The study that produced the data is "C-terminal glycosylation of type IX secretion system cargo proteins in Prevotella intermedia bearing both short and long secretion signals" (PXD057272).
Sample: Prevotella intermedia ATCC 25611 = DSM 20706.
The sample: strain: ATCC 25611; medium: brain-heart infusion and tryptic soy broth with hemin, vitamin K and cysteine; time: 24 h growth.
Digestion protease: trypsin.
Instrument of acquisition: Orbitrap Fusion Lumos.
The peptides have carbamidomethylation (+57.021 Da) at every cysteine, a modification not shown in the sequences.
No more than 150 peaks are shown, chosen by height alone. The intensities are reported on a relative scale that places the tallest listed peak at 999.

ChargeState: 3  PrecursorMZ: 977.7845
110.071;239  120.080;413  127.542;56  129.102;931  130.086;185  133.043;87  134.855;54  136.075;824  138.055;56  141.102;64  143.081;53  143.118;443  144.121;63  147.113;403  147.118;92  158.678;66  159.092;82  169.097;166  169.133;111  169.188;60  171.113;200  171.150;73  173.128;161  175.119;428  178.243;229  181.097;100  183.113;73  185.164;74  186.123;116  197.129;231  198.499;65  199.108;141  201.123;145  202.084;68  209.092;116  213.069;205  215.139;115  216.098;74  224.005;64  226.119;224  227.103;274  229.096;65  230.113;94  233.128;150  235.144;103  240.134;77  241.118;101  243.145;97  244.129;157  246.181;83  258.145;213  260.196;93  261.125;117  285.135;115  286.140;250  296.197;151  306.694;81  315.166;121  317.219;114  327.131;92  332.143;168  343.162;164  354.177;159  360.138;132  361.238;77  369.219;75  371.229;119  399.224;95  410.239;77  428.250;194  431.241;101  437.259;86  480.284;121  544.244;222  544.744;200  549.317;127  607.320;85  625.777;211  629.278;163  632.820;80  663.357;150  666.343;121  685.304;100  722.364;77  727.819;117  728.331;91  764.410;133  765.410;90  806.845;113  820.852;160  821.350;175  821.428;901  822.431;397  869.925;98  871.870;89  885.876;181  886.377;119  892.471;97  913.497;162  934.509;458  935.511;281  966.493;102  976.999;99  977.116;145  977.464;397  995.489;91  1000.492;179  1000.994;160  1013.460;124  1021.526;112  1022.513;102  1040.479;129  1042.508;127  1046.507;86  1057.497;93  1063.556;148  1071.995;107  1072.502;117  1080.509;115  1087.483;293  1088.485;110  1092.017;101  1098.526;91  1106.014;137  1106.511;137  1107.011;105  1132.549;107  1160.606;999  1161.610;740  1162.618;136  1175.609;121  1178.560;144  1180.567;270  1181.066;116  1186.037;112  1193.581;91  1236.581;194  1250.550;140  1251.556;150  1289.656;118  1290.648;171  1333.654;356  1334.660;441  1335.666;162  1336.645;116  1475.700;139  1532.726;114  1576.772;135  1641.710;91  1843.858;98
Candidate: MGFVGYRYDYFGGEEPEIGTNGFGLR
Posterior probability: 0.90
Modifications: none
Calculated monoisotopic mass: 2930.3334 Da
Precursor mass error: -0.6 ppm
Share of listed intensity explained: 26%
Protein: Uncharacterized protein (CTM46_05540, A0A2D3LK63)
Position in protein: 161-186
Taxon: Prevotella intermedia
Residues whose order the peaks leave open: M1-F11, G13-E14, G22-L25
Matched peaks:
1160.61  y11+
821.43  y8+
136.08  Y immonium
1161.61  y11+ M+1
934.51  y9+
175.12  y1+
120.08  F immonium
822.43  y8+ M+1
935.51  y9+ M+1
663.36  y6+
1063.56  y10+
1475.70  y14+
1162.62  y11+ M+2
764.41  y7+
549.32  y5+
1289.66  y12+
1532.73  y15+
765.41  y7+ M+1
1046.51  y10-NH3+
Further peaks fit a co-eluting peptide: GIDGILSICPYYNKPSQEGLYQHFK, 3+, precursor 976.48. Ions: y1+ 147.11, b2+ 171.11, b3+ 286.14, b4+ 343.16, y3+ 431.24, y5+ 722.36, y7+ 892.47, y11+ 1333.65